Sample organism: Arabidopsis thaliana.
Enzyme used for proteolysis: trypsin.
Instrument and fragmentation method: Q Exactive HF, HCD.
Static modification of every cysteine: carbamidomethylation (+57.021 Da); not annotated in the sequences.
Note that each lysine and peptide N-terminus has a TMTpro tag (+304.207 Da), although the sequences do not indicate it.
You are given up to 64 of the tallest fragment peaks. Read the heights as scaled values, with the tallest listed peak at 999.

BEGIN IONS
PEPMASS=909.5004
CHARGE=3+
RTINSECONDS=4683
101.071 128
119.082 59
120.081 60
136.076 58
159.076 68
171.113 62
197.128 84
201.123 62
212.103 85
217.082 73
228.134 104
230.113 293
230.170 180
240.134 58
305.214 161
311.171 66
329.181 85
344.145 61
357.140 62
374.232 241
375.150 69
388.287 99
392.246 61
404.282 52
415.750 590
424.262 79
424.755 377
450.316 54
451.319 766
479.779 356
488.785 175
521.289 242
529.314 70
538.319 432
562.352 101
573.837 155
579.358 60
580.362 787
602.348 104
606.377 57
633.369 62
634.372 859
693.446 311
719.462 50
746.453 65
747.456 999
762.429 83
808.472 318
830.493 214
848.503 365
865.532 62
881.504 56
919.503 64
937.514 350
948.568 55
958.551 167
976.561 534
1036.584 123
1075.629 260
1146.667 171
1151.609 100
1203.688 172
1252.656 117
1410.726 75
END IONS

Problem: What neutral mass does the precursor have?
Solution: 2725.479 Da = 3 × (m/z − 1.00728).

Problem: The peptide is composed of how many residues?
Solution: A total of 20 residues.

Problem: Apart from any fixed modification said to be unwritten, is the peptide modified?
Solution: The answer is no.

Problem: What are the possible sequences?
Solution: SELLTQVAGLSATDVEDIEK (very high)

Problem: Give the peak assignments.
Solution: 101.071 Q immonium; 159.076 SA internal; 171.113 VA internal; 201.123 LS internal; 212.103 TQ-H2O internal; 217.082 TD internal; 228.134 QV internal; 230.113 TQ internal; 305.214 cleaved tag; 311.171 TQV-H2O internal; 329.181 TQV internal; 344.145 DVE internal; 375.150 SATD internal; 392.246 b1; 451.319 y1; 521.289 b2; 562.352 y2-H2O; 580.362 y2; 606.377 a3; 634.372 b3; 693.446 y3; 719.462 a4; 747.456 b4; 808.472 y4; 830.493 b5-H2O; 848.503 b5; 919.503 y5-H2O; 937.514 y5; 948.568 a6; 958.551 b6-H2O; 976.561 b6; 1036.584 y6; 1075.629 b7; 1146.667 b8; 1151.609 y7; 1203.688 b9; 1252.656 y8; 1410.726 y10

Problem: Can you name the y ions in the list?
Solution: y1, y2, y3, y4, y5, y6, y7, y8 and y10.

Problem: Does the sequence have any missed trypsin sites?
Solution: No missed cleavages.